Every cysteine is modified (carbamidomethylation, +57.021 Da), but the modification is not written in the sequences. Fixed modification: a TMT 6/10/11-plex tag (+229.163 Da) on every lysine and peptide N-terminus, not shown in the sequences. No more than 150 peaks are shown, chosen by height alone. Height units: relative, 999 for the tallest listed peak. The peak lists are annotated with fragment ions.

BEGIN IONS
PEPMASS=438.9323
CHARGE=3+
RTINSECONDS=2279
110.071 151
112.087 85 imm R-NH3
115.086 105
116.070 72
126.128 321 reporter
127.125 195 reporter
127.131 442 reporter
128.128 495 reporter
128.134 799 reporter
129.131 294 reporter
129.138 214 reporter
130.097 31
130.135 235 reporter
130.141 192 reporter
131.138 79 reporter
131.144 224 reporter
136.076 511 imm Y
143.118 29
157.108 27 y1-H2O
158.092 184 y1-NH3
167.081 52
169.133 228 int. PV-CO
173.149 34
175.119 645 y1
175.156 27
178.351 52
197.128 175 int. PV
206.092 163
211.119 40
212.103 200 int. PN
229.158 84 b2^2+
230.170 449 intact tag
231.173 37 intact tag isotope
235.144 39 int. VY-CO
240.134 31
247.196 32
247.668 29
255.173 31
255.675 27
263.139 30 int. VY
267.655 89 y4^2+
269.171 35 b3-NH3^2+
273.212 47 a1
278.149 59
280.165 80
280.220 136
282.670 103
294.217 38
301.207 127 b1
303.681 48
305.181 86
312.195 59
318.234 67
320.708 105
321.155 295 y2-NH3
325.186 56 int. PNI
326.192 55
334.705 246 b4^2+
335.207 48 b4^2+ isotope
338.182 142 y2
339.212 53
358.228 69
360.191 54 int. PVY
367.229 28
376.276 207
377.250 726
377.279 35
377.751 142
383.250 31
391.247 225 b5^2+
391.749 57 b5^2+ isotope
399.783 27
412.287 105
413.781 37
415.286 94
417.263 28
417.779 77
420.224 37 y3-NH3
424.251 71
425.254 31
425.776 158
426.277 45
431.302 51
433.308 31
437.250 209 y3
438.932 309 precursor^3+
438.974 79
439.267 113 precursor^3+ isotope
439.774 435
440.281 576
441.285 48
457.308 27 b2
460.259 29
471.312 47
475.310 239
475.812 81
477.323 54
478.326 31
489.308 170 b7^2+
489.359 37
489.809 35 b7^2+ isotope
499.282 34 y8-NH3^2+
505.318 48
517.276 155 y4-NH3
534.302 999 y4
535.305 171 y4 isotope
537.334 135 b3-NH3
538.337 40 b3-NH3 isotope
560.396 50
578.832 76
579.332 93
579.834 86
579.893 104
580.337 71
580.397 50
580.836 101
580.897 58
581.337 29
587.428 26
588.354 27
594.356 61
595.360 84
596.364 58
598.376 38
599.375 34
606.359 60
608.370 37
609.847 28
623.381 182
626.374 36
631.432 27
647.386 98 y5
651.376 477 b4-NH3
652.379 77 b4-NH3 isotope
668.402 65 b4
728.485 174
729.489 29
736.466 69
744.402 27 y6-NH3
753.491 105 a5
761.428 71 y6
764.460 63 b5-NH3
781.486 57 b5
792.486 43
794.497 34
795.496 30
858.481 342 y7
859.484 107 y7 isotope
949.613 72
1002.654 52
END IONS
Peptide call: ARPNIPVYR
Match probability: 0.99
Close rivals: none
Formula: C57[13C]4H100N17[15N]O14 | Monoisotopic mass: 1313.7771 Da | Precursor error: -1.5 ppm | Matched intensity: 61% | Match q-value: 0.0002 | Protein match: N-acetylgalactosamine-6-sulfatase (GALNS, P34059) | Residues: 174-182 | Neutral mass: 1313.775 Da | Residues whose order the peaks leave open: none

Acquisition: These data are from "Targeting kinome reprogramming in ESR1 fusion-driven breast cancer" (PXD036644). Organisms in this study: Homo sapiens and Mus musculus. Experimental condition: material: patient-derived xenograft tumor; clinical group: ER-positive breast cancer; fraction: 04. Cleaved with trypsin. Which instrument and fragmentation? LTQ Orbitrap and HCD.